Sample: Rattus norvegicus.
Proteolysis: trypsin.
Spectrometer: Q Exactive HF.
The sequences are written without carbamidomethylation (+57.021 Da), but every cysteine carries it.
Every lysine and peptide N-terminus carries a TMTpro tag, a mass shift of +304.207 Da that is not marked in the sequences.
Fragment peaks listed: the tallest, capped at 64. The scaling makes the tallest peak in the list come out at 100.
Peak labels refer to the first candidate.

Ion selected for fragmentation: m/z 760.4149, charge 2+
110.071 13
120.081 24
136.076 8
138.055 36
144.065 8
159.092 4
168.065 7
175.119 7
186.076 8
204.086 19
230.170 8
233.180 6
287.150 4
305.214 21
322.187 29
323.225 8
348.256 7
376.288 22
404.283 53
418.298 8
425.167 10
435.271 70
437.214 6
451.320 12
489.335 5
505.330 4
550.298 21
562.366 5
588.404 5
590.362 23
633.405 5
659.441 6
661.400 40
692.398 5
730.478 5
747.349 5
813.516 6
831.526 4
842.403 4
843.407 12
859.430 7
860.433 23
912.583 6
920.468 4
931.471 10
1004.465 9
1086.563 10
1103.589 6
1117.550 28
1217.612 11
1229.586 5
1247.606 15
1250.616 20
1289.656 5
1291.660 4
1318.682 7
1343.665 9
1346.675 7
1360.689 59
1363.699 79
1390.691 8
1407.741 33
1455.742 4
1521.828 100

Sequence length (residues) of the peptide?
Residue count: 10.

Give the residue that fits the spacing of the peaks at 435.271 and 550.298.
Gap of 115.027 observed, consistent with residue mass 115.027 for aspartate (D).

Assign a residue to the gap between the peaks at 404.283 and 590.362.
Gap 186.079: tryptophan (W), residue mass 186.079.

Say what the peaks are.
435.27 = y3; 550.30 = y4; 859.43 = y7; 404.28 = b1; 590.36 = b2; 661.40 = b3; 842.40 = y7-NH3; 376.29 = a1; 562.37 = a2; 633.41 = a3; 425.17 = internal-PPDD; 120.08 = F immonium; 159.09 = W immonium; 305.21 = tag ion

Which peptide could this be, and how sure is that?
VWAPPDDFRI
Confidence: high

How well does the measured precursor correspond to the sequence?
The calculated value is m/z 760.4151, and the resulting error is -0.2 ppm.

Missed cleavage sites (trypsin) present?
1, C-terminal to R9.

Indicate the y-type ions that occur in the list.
y3, y4 and y7.